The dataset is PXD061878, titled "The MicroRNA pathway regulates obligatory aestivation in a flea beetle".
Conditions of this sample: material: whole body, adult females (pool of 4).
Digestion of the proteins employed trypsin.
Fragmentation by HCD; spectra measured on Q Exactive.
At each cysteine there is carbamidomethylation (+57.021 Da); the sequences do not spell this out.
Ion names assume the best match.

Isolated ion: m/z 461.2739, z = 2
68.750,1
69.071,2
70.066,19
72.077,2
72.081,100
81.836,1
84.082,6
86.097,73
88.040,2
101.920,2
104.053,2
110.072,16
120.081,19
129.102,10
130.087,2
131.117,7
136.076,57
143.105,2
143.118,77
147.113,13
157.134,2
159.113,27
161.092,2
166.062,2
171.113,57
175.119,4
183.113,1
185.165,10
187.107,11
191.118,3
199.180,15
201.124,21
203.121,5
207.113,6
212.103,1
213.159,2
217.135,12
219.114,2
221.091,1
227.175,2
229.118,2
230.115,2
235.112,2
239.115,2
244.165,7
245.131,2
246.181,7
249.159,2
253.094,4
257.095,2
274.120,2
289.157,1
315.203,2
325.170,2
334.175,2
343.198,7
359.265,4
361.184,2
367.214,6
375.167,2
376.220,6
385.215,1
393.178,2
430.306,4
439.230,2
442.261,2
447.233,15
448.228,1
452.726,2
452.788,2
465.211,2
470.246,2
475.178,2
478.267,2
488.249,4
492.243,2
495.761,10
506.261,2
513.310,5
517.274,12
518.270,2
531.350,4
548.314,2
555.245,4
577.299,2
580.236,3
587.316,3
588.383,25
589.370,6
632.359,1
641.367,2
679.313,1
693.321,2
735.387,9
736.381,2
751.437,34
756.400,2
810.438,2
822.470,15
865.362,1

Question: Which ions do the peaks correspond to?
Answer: 72.081 imm(V); 84.082 imm(K-NH3); 86.097 imm(L/I); 129.102 y1-H2O; 130.087 y1-NH3; 136.076 imm(Y); 143.118 a2; 147.113 y1; 171.113 b2; 185.165 LV-CO internal; 212.103 GTA-H2O internal; 213.159 LV internal; 221.091 YG internal; 230.115 GTA internal; 246.181 y2; 334.175 b3; 343.198 GTAL internal; 359.265 y3; 367.214 y7-H2O^2+; 376.220 y7^2+; 393.178 AYGT internal; 430.306 y4; 492.243 b5; 531.350 y5; 751.437 y7; 822.470 y8

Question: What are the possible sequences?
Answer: {"VAYGTALVK": "confident"}

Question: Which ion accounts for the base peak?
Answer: The signal at m/z 72.081 corresponds to imm(V), namely the immonium ion of valine.

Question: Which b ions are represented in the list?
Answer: b2, b3 and b5.

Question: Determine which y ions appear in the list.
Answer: y1, y2, y3, y4, y5, y7 and y8.

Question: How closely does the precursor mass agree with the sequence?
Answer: The computed m/z is 461.2738; the error is therefore +0.1 ppm.